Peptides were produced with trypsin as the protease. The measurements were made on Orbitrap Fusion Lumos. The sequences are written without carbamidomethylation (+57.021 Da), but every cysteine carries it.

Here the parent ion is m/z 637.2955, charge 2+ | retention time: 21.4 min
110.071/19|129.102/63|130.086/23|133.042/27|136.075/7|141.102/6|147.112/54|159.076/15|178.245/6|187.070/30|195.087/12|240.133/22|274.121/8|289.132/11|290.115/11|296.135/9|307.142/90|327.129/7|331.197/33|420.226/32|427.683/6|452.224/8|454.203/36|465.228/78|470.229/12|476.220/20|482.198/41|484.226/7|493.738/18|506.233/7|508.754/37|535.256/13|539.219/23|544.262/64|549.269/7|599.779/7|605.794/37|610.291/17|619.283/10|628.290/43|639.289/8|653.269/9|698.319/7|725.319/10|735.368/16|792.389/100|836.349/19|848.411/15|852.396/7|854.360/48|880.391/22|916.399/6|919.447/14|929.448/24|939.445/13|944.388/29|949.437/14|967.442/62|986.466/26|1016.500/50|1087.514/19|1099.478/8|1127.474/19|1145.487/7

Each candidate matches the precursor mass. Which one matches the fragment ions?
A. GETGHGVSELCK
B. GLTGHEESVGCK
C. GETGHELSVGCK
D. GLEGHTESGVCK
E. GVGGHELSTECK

A = GETGHGVSELCK.

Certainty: high
Matched peaks: 147.112 -> y1; 307.142 -> y2; 420.226 -> y3; 549.269 -> y4; 735.368 -> y6; 792.389 -> y7; 929.448 -> y8; 465.228 -> y8²⁺; 986.466 -> y9; 493.738 -> y9²⁺; 1087.514 -> y10; 544.262 -> y10²⁺; 187.070 -> b2; 482.198 -> b5; 539.219 -> b6; 725.319 -> b8; 854.360 -> b9; 427.683 -> b9²⁺; 967.442 -> b10; 484.226 -> b10²⁺; 1127.474 -> b11; 129.102 -> y1-H2O; 130.086 -> y1-NH3; 289.132 -> y2-H2O; 290.115 -> y2-NH3; 535.256 -> y10-H2O²⁺; 599.779 -> y11-H2O²⁺; 327.129 -> b4-H2O; 836.349 -> b9-H2O; 949.437 -> b10-H2O; 159.076 -> a2; 454.203 -> a5; 939.445 -> a10; 1099.478 -> a11; 628.290 -> parent-H2O²⁺; 195.087 -> internal GH; 274.121 -> internal LC; 296.135 -> internal TGH; 110.071 -> immonium H; 133.042 -> immonium C(cam)